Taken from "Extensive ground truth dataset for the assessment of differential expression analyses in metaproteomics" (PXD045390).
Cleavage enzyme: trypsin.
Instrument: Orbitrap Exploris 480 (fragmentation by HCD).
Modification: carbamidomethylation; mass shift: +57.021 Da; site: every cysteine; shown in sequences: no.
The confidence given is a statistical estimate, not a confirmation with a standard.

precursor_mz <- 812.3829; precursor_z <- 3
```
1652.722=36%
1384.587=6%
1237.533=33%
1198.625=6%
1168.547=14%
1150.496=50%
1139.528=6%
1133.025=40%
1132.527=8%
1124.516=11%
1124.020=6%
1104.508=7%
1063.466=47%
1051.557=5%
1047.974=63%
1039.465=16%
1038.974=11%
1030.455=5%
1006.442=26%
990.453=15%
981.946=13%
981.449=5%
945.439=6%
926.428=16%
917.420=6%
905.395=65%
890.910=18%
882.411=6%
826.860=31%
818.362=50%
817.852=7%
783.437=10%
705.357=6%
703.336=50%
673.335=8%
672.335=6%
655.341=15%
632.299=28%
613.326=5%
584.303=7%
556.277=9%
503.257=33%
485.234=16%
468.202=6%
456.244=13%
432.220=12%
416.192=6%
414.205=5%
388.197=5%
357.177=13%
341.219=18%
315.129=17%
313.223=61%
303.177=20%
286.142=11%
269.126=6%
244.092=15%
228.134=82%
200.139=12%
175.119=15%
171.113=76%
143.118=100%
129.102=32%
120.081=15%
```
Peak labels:
120.081 immonium F
143.118 a2
171.113 b2
175.119 y1
200.139 a3
228.134 b3
244.092 int DQ
269.126 int PGN
286.142 int GID
303.177 y2
313.223 a4
315.129 int DQA
341.219 b4
357.177 int IDQ
414.205 y3-H2O
416.192 int PGNF
432.220 y3
456.244 b5
503.257 y4
584.303 b6
632.299 y5
655.341 b7
703.336 y6
783.437 b8
817.852 y16-H2O(2+)
818.362 y7
826.860 y16(2+)
890.910 y17(2+)
905.395 y8
917.420 y18-H2O(2+)
926.428 y18(2+)
981.449 y19-H2O(2+)
981.946 y19-NH3(2+)
990.453 y19(2+)
1006.442 y9
1038.974 y20-H2O(2+)
1039.465 y20-NH3(2+)
1047.974 y20(2+)
1051.557 b11
1063.466 y10
1104.508 y21(2+)
1124.020 y22-H2O(2+)
1124.516 y22-NH3(2+)
1133.025 y22(2+)
1150.496 y11
1168.547 y23(2+)
1198.625 b12
1237.533 y12
1384.587 y13
1652.722 y16
Top candidate: VAGIDQAKPGNFSSGTSDAEAEQR
Confidence in the match: 0.99
Runners-up: -
Molecular formula: C100H159N31O40
Share of listed intensity explained: 91%
Order not shown by the fragments: P9-N11